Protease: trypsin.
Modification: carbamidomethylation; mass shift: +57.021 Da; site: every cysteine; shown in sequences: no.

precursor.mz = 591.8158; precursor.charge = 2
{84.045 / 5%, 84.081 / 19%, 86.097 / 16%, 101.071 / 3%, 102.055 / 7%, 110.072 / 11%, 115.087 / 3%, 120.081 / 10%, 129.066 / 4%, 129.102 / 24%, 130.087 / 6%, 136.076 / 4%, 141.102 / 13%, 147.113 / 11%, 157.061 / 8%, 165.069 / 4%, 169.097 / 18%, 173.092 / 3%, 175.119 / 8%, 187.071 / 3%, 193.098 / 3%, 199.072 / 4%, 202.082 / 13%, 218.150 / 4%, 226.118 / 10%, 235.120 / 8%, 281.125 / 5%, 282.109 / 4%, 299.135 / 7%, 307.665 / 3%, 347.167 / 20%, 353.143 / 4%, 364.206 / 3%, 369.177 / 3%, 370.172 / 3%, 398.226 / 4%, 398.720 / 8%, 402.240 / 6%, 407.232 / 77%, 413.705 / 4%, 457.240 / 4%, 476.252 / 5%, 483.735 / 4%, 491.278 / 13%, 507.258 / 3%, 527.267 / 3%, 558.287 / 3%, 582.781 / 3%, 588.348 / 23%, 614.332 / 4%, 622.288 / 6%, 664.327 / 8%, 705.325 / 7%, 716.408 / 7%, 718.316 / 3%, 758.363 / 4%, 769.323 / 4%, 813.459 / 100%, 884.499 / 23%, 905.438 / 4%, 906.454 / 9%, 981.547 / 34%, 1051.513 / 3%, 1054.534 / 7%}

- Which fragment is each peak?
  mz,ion
84.045,immonium Q-NH3
86.097,immonium L/I
101.071,immonium Q
141.102,int(PA-CO)
169.097,int(PA)
175.119,y1
202.082,b2
226.118,int(PQ)
281.125,b3-H2O
282.109,b3-NH3
299.135,b3
353.143,b4-NH3
370.172,b4
398.226,y7-H2O++
398.720,y7-NH3++
407.232,y7++
491.278,y9++
588.348,y5
716.408,y6
813.459,y7
884.499,y8
981.547,y9

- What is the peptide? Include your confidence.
  NSPAPQSVLNR (very high, 99%)

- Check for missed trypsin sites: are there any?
  Missed cleavages: none.

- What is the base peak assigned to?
  The signal at m/z 813.459 corresponds to y7, namely the last 7 residues (PQSVLNR), charge 1+.

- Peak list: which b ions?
  b2, b3 and b4.